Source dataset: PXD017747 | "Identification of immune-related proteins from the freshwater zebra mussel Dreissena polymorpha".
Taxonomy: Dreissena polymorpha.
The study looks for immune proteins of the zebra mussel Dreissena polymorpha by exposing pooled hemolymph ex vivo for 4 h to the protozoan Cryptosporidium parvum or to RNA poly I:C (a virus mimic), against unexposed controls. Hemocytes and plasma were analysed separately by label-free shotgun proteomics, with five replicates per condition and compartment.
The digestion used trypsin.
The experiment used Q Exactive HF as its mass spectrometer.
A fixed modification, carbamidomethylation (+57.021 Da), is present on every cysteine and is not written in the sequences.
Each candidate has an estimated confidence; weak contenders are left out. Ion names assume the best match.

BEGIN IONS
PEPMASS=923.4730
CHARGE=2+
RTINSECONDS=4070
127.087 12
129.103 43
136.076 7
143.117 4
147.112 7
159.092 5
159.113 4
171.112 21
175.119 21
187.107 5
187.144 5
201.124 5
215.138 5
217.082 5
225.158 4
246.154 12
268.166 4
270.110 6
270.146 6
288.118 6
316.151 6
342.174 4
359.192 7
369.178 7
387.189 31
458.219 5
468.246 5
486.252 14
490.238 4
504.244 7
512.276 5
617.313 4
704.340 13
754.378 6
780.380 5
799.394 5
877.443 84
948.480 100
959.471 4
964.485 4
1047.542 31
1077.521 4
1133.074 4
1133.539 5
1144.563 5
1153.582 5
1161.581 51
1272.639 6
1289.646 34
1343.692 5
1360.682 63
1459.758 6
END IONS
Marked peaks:
- 175.12: y1
- 246.15: y2
- 504.24: y4
- 780.38: y6
- 877.44: y7
- 948.48: y8
- 1047.54: y9
- 1161.58: y10
- 1289.65: y11
- 1360.68: y12
- 1459.76: y13
- 171.11: b2
- 387.19: b4
- 486.25: b5
- 799.39: b8
- 1144.56: y10-NH3
- 1272.64: y11-NH3
- 369.18: b4-H2O
- 468.25: b5-H2O
- 143.12: a2
- 359.19: a4
- 217.08: TD internal
- 268.17: VAP internal
- 270.11: ATD-H2O internal
- 288.12: ATD internal
- 316.15: TDV internal
- 342.17: QNV internal
- 136.08: imm. Y
Peptide: VATDVAQNVAPYLEEAR (confidence 0.99)
Mods: none | Elemental formula: C80H128N22O28 | Calculated monoisotopic mass: 1844.9268 Da | Intensity explained: 77% | Protein match: sphinganine-1-phosphate aldolase (DPMN_034766, A0A9D4RK11) | Protein positions: 7-23 | Species: Dreissena polymorpha | Neutral mass: 1844.931 Da | Order taken from the database: V1-A2, T3-D4, Y12-L13